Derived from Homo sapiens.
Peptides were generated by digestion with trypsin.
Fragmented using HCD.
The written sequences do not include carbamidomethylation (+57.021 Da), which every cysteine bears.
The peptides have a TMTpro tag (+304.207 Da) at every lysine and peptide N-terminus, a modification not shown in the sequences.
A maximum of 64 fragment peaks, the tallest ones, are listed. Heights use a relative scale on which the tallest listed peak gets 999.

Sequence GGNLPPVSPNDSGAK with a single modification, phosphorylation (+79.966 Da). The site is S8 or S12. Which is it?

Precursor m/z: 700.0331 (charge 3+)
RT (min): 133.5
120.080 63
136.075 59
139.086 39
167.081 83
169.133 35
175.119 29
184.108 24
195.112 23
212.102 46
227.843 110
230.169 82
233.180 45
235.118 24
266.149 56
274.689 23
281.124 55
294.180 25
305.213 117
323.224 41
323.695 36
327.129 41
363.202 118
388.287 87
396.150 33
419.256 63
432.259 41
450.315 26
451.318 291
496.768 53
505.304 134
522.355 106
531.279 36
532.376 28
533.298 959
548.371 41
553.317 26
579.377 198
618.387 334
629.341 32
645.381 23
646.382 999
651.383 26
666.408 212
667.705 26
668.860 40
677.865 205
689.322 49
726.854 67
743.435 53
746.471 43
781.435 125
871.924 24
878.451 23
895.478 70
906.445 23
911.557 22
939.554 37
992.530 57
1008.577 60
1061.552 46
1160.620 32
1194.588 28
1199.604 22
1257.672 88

The evidence from y4 at 666.408, y5 at 781.435 and y6 at 895.478 fits S8 and not S12. Site = S8; peptide = GGNLPPVS(ph)PNDSGAK.

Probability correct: 99%
Assigned peaks:
| m/z | ion |
|---|---|
| 451.318 | y1 |
| 522.355 | y2 |
| 579.377 | y3 |
| 666.408 | y4 |
| 781.435 | y5 |
| 895.478 | y6 |
| 992.530 | y7 |
| 496.768 | y7^2 |
| 726.854 | y11^2 |
| 419.256 | b2 |
| 533.298 | b3 |
| 646.382 | b4 |
| 743.435 | b5 |
| 939.554 | b7 |
| 878.451 | y6-NH3 |
| 1061.552 | y8-H3PO4 |
| 531.279 | y8-H3PO4^2 |
| 1160.620 | y9-H3PO4 |
| 1257.672 | y10-H3PO4 |
| 629.341 | y10-H3PO4^2 |
| 677.865 | y11-H3PO4^2 |
| 1008.577 | b8-H3PO4 |
| 505.304 | a3 |
| 618.387 | a4 |
| 911.557 | a7 |
| 184.108 | internal PN-CO |
| 195.112 | internal PP |
| 212.102 | internal PN |
| 294.180 | internal PPV |
| 327.129 | internal PND |
| 305.213 | tag ion |